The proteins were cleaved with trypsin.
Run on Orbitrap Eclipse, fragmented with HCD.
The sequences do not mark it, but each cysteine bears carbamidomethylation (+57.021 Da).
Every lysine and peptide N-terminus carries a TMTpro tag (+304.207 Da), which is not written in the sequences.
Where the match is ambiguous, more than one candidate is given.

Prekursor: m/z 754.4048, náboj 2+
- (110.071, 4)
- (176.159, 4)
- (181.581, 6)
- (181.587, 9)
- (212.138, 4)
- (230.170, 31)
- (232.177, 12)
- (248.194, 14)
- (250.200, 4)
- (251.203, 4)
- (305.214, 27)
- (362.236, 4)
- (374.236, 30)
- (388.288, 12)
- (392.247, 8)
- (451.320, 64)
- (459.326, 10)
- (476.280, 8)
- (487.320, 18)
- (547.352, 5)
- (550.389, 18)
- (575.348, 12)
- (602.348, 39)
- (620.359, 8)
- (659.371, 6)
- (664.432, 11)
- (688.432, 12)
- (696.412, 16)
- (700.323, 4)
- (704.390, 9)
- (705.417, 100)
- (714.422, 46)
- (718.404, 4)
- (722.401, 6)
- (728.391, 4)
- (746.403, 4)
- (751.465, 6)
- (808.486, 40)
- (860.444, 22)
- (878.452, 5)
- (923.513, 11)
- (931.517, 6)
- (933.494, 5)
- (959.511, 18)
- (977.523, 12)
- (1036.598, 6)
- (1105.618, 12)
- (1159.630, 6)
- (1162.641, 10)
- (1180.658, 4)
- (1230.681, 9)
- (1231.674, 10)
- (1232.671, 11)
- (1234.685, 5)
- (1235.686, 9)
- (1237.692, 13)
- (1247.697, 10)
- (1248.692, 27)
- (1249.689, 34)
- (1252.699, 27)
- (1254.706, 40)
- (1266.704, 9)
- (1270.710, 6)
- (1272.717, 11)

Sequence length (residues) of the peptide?
8 residues long.

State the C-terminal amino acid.
The residue is lysine (K).

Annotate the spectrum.
451.320 (y1 +K), 550.389 (y2 +V), 664.432 (y3 +N), 751.465 (y4 +S), 808.486 (y5 +G), 923.513 (y6 +D), 1036.598 (y7 +I), 700.323 (b3 +S[+79.9663]ID), 487.320 (b2-H3PO4), 602.348 (b3-H3PO4), 659.371 (b4-H3PO4), 746.403 (b5-H3PO4), 860.444 (b6-H3PO4), 959.511 (b7-H3PO4), 705.417 (precursor-H3PO4++), 305.214 (intact tag)

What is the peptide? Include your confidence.
S[+79.9663]IDGSNVK
P(correct): 99%

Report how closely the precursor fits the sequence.
Calculated m/z 754.4043 implies an error of +0.7 ppm.